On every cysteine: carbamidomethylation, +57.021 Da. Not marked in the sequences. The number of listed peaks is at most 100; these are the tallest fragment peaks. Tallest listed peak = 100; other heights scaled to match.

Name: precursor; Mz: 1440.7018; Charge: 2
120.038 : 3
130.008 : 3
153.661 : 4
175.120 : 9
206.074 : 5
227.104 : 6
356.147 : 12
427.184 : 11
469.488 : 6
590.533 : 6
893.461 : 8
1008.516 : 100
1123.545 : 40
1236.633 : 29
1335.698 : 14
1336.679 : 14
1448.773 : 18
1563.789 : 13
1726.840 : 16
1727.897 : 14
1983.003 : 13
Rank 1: LGTAPEEAEANAYDIVLN(+0.98)GYELGGGSIR
Confidence: fairly high, 90%
Mods: deamidation on N18
Formula: C125H194N32O46
Monoisotopic mass: 2879.3825 Da
Error: +2.3 ppm
Share of listed intensity explained: 82%
Bond coverage: 9 of 27
Source protein: Aspartate--tRNA ligase (aspS, P67014)
Organism: Staphylococcus aureus
Measured neutral mass: 2879.389 Da
Fragment annotation: 1008.516: y10+ | 1123.545: y11+ | 1236.633: y12+ | 1448.773: y14+ | 1726.840: y16+ | 1335.698: y13+ | 1983.003: y19+ | 1563.789: y15+ | 356.147: internal-PEE | 427.184: internal-APEE | 175.120: y1+ | 227.104: internal-PE

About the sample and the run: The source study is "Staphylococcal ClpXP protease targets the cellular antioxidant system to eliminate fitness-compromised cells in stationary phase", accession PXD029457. Taxon: Staphylococcus aureus. The sample was digested using trypsin. Instrument of acquisition: Orbitrap Fusion Lumos.